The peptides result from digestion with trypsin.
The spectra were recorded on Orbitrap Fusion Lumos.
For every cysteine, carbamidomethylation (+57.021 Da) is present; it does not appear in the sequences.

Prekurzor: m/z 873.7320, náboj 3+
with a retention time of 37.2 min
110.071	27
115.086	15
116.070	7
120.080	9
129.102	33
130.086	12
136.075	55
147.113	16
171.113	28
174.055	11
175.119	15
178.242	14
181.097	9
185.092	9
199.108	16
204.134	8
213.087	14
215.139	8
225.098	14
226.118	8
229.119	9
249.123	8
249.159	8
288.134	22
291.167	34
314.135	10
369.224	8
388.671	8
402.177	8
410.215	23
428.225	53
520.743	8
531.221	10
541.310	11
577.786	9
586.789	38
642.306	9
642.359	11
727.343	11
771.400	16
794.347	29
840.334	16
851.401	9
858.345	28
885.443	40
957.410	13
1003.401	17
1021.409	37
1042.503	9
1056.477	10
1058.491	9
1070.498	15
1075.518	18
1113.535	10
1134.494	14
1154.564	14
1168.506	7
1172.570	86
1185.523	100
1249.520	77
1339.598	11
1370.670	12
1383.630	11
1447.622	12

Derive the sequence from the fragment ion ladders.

Neutral precursor mass: 2618.174 Da, from m/z 873.7320 at charge 3+.

In the y series, reading runs from the C-terminus and begins at water plus a proton (19.018):
y1 147.113: +128.095 = K
y2 204.134: +57.021 = G
y3 291.167: +87.033 = S
y4 428.225: +137.058 = H
y5 541.310: +113.085 = L/I
y6 642.359: +101.049 = T
y7 771.400: +129.041 = E
y8 885.443: +114.043 = N
y9 1075.518: +190.075 = W(+3.99)
y10 1172.570: +97.052 = P
y12 1370.670: +198.100 = maybe P + T; order not shown
From the final y ion to the full peptide (MH+): 1248.51 = a gap that this step does not resolve

In the b series, reading runs from the N-terminus and begins at a proton (1.007):
b? 858.345: +857.338 = a gap that this step does not resolve
b? 1021.409: +163.064 = Y
b? 1134.494: +113.085 = L/I
b? 1249.520: +115.026 = D
b? 1447.622: +198.102 = maybe P + T; order not shown

What the steps support is [857.338]YLD[198.102]PW[Trp->Kynurenin]NETLHSGK; they leave the rest open. L stands for leucine or isoleucine, which have the same mass.

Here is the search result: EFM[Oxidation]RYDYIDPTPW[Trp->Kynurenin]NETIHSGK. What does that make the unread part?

EFM[Oxidation]RYD weighs 857.338, for the gap of 857.338.
PT weighs 198.100, for the gap of 198.102.
Peptide mass: 2618.175 Da (calculated).

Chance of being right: 0.90
Peaks accounted for: 147.113 is y1 +K; 204.134 is y2 +G; 291.167 is y3 +S; 428.225 is y4 +H; 541.310 is y5 +I; 642.359 is y6 +T; 771.400 is y7 +E; 885.443 is y8 +N; 1075.518 is y9 +W[Trp->Kynurenin]; 1172.570 is y10 +P; 586.789 is y10 2+; 1370.670 is y12 +PT; 858.345 is b6; 1021.409 is b7 +Y; 1134.494 is b8 +I; 1249.520 is b9 +D; 1447.622 is b11 +PT; 129.102 is y1-H2O; 130.086 is y1-NH3; 410.215 is y4-H2O; 1058.491 is y9-NH3; 1154.564 is y10-H2O; 577.786 is y10-H2O 2+; 794.347 is b6-CH4SO; 840.334 is b6-H2O; 957.410 is b7-CH4SO; 1003.401 is b7-H2O; 1070.498 is b8-CH4SO; 1185.523 is b9-CH4SO; 1383.630 is b11-CH4SO; 249.123 is a2; 171.113 is int PT-CO; 181.097 is int PT-H2O; 185.092 is int DP-CO; 199.108 is int PT; 213.087 is int DP; 215.139 is int TI; 225.098 is int HS; 229.119 is int ID; 288.134 is int PW[Trp->Kynurenin]; 314.135 is int DPT; 402.177 is int PW[Trp->Kynurenin]N; 531.221 is int PW[Trp->Kynurenin]NE; 110.071 is immonium H; 120.080 is immonium F; 136.075 is immonium Y